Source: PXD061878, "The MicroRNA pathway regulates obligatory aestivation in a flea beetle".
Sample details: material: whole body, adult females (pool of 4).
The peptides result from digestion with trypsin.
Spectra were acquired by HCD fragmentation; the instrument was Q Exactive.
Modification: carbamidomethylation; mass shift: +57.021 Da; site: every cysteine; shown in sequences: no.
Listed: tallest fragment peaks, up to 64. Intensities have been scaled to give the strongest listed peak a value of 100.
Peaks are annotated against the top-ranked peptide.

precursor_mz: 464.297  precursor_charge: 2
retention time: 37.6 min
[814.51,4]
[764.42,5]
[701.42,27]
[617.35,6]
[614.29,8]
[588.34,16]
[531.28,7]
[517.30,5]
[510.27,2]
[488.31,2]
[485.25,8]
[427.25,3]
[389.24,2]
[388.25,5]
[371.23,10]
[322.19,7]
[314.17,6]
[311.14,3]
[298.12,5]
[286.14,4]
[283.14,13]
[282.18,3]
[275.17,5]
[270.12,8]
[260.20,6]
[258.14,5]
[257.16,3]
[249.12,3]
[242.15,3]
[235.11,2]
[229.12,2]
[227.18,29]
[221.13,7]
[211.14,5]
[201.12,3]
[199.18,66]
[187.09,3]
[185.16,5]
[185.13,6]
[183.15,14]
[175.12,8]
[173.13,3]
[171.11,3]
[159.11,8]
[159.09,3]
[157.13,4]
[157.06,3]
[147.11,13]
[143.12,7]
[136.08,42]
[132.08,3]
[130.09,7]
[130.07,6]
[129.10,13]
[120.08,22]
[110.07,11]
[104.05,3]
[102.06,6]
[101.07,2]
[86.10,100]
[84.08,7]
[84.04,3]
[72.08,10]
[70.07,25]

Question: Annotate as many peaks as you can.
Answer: 84.04: immonium E-H2O, 84.08: immonium K-NH3, 86.10: immonium L/I, 101.07: immonium Q, 102.06: immonium E, 129.10: y(1)-H2O, 130.09: y(1)-NH3, 147.11: y(1), 157.13: int(IA-CO), 185.13: int(IA), 199.18: a(2), 227.18: b(2), 242.15: int(LQ), 257.16: y(2)-H2O, 258.14: y(2)-NH3, 275.17: y(2), 314.17: int(IAE), 371.23: y(3)-NH3, 388.25: y(3), 427.25: int(LIAE), 517.30: y(4), 588.34: y(5), 701.42: y(6), 814.51: y(7)

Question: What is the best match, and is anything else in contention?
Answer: {"LLIAELQK": "near certain, 99%"}

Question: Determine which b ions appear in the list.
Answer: b2.

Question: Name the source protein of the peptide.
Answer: Exportin-2 (PSYICH_LOCUS1093, A0A9P0CFQ9), residues 824 to 831.

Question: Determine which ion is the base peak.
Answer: m/z 86.10 is labelled immonium L/I, which refers to the immonium ion of leucine or isoleucine.